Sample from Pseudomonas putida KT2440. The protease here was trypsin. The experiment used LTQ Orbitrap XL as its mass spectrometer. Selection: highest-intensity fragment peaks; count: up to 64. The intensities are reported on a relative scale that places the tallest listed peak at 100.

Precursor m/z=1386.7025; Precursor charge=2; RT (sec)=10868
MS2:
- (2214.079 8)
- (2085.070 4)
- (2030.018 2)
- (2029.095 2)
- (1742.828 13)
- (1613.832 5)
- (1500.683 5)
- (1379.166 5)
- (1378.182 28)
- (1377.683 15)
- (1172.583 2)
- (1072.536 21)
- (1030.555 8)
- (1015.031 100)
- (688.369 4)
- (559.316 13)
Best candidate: SVLEAEN[Deamidated]SAEREALLETLQEGQQVK
Conf.: tentative
Ions assigned: 559.316 y5, 688.369 y6, 1015.031 y18 2+, 1030.555 y9, 1072.536 y19 2+, 1172.583 y21 2+, 1377.683 precursor-H2O 2+, 1378.182 precursor-NH3 2+, 1613.832 b15, 1742.828 b16, 2029.095 y18, 2085.070 b19, 2214.079 b20